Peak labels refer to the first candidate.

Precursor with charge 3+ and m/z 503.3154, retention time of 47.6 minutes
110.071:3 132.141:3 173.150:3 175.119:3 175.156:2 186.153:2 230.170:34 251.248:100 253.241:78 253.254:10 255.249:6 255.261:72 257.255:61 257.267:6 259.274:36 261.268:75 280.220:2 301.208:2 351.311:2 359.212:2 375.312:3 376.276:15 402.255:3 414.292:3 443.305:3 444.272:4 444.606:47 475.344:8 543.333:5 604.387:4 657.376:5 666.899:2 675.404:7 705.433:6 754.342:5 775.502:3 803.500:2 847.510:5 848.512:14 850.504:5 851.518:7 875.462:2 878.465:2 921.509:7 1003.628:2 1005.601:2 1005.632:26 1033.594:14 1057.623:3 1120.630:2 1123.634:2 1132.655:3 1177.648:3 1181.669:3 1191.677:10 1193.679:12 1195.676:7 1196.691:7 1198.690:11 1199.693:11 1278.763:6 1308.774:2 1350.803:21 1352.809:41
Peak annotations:
m/z 376.276: y1
m/z 475.344: y2
m/z 604.387: y3
m/z 705.433: y4
m/z 921.509: y6
m/z 803.500: b3
m/z 402.255: b3^2
m/z 1033.594: b5
m/z 1132.655: b6
m/z 775.502: a3
m/z 1005.601: a5
m/z 230.170: cleaved tag
Candidates:
#1 (+229.16)-K(+229.16)SETEVK(+229.16) (90%)
Modified residues: a TMT 6/10/11-plex tag on the N-terminus, a TMT 6/10/11-plex tag on K1 and a TMT 6/10/11-plex tag on K7
Molecular formula: C58[13C]12H121N12[15N]3O20
Monoisotopic mass: 1506.9226 Da
Intensity explained: 12%
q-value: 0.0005
From protein: Peroxin-19 (MGAL_10B046529, A0A8B6H8H9)
Residues: 328-334
Species: Mytilus galloprovincialis
Precursor neutral mass: 1506.924 Da
Order not shown by the fragments: S2-E3

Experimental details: The sample is from Mytilus galloprovincialis. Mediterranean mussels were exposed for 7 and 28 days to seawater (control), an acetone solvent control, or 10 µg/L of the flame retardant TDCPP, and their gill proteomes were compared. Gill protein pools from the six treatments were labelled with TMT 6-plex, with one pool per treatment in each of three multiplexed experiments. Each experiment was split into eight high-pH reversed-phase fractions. Sample details: run type: fraction series; material: gills; mixed conditions: control, solvent control (acetone) and TDCPP 10 µg/L at 7 and 28 days; extract: high pH reversed-phase peptide fraction; fraction: fraction 4. Digestion was done with trypsin. Spectrometer: LTQ Orbitrap Elite.